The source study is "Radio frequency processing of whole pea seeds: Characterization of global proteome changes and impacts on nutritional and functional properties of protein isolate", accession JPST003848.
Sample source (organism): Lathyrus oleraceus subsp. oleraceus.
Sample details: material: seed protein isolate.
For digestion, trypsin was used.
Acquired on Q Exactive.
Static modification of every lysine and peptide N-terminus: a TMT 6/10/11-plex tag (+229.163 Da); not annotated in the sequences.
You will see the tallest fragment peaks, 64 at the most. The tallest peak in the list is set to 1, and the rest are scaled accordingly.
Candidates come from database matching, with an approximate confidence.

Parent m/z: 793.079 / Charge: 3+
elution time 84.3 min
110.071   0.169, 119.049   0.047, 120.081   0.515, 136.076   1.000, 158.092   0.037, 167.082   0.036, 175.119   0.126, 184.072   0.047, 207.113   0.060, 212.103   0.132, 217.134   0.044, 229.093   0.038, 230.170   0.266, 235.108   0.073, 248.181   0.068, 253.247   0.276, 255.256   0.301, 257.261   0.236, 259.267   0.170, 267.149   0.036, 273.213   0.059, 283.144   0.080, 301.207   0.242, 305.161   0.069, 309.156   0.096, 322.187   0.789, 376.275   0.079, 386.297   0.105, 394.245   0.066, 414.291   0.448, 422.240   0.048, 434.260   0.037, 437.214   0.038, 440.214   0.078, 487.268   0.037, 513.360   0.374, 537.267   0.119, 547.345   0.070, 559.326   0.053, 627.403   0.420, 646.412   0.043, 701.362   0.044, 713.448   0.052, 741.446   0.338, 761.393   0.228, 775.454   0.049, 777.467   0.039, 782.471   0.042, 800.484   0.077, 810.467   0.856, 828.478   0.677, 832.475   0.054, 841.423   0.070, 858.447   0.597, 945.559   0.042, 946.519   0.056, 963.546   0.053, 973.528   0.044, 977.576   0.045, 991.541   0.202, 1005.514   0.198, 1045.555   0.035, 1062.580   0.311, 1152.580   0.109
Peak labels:
mz,ion
175.119,y1 +R
322.187,y2 +F
437.214,y3 +D
761.393,y6 +PNI
858.447,y7 +P
1005.514,y8 +F
1152.580,y9 +F
301.207,b1 +A
414.291,b2 +I
513.360,b3 +V
627.403,b4 +N
741.446,b5 +N
828.478,b6 +S
991.541,b7 +Y
1062.580,b8 +A
158.092,y1-NH3
305.161,y2-NH3
841.423,y7-NH3
810.467,b6-H2O
973.528,b7-H2O
1045.555,b8-NH3
273.213,a1
386.297,a2
713.448,a5
800.484,a6
963.546,a7
207.113,int YA-CO
212.103,int PN
229.093,int NN
235.108,int YA
309.156,int PPN
422.240,int PPNI
440.214,int PNID
537.267,int PPNID
120.081,Imm-F
136.076,Imm-Y
230.170,intact tag
Likeliest peptide: AIVNNSYAYFFPPNIDFR (confidence 99%)
Theoretical neutral mass: 2376.2106 Da
Explained intensity: 80%
Neutral mass: 2376.215 Da
Stretches of unproven order: P13-I15